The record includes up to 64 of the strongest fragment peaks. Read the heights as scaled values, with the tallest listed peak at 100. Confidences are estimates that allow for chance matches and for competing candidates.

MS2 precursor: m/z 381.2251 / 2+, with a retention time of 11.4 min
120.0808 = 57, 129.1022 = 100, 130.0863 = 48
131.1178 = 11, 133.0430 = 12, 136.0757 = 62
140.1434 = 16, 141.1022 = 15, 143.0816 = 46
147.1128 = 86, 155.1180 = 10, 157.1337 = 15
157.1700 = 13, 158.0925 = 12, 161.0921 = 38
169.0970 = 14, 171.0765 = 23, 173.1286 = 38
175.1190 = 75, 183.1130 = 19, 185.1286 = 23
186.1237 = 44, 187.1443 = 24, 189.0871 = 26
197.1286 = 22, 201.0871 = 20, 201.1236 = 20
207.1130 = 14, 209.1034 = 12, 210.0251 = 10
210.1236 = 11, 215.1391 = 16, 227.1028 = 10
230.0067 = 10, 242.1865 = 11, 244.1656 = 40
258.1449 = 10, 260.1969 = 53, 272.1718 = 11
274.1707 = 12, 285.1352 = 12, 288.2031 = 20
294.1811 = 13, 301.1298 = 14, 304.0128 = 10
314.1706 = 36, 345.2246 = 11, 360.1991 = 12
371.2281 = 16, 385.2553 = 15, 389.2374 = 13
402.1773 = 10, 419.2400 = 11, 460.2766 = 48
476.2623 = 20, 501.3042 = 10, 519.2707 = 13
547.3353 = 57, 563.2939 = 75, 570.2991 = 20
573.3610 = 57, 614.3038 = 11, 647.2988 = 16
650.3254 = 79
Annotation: y1-H2O+ (129.1022), y1-NH3+ (130.0863), y1+ (147.1128), a2+ (161.0921), b2-H2O+ (171.0765), b2+ (189.0871), y2-H2O+ (242.1865), y2+ (260.1969), int LAE (314.1706), y3-H2O+ (371.2281), y3+ (389.2374), y4+ (460.2766), y5+ (573.3610)
Best hit: STLAELK
Est. probability: 0.98
Chemical formula: C33H60N8O12
Error: +3.4 ppm
Bonds covered: 5 of 6
Precursor neutral mass: 760.436 Da
Residues the ladder does not order: S1-T2

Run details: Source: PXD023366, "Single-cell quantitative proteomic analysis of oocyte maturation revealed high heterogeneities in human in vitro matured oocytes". Sample from Homo sapiens. Cleaved with trypsin. Fragmentation was carried out by HCD, with Q Exactive HF as the instrument.